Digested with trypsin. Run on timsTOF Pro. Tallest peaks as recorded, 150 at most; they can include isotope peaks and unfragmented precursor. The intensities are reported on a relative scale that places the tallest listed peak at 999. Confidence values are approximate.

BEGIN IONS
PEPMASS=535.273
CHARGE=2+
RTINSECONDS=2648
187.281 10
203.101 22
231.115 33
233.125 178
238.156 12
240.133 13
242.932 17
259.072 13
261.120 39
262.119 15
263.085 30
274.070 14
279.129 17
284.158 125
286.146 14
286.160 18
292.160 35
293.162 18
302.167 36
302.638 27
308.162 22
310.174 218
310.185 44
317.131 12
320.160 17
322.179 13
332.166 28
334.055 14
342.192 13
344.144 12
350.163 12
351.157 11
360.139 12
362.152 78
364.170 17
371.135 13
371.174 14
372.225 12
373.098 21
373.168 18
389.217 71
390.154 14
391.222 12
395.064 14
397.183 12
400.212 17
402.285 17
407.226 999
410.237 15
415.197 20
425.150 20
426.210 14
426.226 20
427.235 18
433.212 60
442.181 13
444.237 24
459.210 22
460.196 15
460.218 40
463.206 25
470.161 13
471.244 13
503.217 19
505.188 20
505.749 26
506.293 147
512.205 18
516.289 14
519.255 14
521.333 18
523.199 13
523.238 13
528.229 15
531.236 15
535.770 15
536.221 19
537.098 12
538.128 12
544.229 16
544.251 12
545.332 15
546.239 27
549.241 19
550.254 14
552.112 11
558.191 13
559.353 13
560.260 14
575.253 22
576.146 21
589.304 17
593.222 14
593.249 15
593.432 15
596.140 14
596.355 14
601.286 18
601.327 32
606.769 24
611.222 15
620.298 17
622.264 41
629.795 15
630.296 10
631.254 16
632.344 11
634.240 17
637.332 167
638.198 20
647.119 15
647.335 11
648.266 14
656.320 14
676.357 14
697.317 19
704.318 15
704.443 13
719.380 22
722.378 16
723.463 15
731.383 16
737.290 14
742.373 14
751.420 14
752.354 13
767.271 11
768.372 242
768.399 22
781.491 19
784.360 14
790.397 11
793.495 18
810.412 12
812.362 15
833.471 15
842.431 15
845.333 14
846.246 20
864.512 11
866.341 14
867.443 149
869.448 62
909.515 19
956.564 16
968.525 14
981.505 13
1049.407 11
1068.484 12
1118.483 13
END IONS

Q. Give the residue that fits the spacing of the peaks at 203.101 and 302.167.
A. The residue matching the gap of 99.066 is valine (V), residue mass 99.068.

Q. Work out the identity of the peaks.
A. y2 +YK at 310.17 | y3 +P at 407.23 | y4 +V at 506.29 | y5 +M at 637.33 | y6 +M at 768.37 | y7 +V at 867.44 | b2 +TT at 203.10 | b3 +V at 302.17 | b4 +M at 433.21 | y3-H2O at 389.22 | b3-H2O at 284.16 | b4-H2O at 415.20 | b5-H2O at 546.24 | int. VM at 231.12 | int. PY-CO at 233.13 | int. PY at 261.12 | int. MM at 263.09 | int. VMM at 362.15 | int. MMVP at 459.21

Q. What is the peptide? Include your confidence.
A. TTVMMVPYK
Confidence: almost certain

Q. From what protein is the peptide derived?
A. Alpha-1-antitrypsin homolog (P32759, Cyprinus carpio), residues 216 to 224 (shared; other genes: 12).

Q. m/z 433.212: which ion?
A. The m/z 433.212 peak is b4, meaning the first 4 residues (TTVM), charge 1+.